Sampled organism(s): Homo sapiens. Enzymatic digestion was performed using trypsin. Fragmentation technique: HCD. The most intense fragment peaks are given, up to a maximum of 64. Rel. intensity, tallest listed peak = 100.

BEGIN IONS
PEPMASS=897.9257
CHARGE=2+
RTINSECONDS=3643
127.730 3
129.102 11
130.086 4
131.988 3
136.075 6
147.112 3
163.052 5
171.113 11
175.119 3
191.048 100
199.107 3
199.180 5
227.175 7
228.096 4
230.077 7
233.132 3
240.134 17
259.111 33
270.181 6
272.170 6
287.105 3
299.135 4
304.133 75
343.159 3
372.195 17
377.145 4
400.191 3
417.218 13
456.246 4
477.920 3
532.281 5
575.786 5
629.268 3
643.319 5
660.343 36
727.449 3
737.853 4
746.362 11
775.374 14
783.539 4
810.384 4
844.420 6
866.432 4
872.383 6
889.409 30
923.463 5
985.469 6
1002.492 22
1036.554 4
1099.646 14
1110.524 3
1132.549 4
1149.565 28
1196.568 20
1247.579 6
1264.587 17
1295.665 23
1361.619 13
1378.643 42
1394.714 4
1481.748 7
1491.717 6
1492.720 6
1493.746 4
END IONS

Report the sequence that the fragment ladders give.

From precursor m/z 897.9257 and charge 2+, the neutral mass comes to 1793.837 Da.

Take water plus a proton (19.018) as the start and read the y series from the C-terminus:
y1 147.112: +128.094 = K
y? 532.281: +385.169 = unidentified residues
y? 660.343: +128.062 = Q
y? 775.374: +115.031 = D
y? 889.409: +114.035 = N
y? 1002.492: +113.083 = L/I
y? 1149.565: +147.073 = F
y? 1264.587: +115.022 = D
y? 1378.643: +114.056 = N
y? 1491.717: +113.074 = L/I
What remains between the final y ion and the whole peptide (MH+)? 303.13 = perhaps M(+15.99) + R (order unknown)

Start at 1.007 (a proton) and follow the b series from the N-terminus:
b1 191.048: +190.041 = M(+15.99) with the terminal +43.01
b2 304.133: +113.085 = L/I
b3 417.218: +113.085 = L/I

That gives (+43.01)-M(+15.99)LLNDFLNDQ[385.169 Da]K; these steps do not settle the rest. L is written for L/I.

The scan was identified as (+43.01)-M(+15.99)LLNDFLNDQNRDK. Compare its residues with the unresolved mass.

385.169 Da is NRD, whose residues add up to 385.171.
Whole peptide: calculated 1793.837 Da, measured 1793.837.

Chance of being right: 0.99
Labelled peaks: b1 191.05, b2 304.13, y11 1378.64, y5 660.34, y7 889.41, y9 1149.57, y8 1002.49, b2-CH4SO 240.13, y10 1264.59, y6 775.37, y11-NH3 1361.62, b3 417.22, y12^2+ 746.36, y1-H2O 129.10, int. ND 230.08, int. LL 227.18, y12 iso1 1492.72, y10-NH3 1247.58, y12 1491.72, y8-NH3 985.47, y7-NH3 872.38, int. LL-CO 199.18, y5-NH3 643.32, a1 163.05, y4 532.28, int. LLND 456.25, y1-NH3 130.09, y9-NH3 1132.55, int. NDF 377.15, y12-NH3^2+ 737.85, b5-NH3 629.27, y1 147.11, int. LND 343.16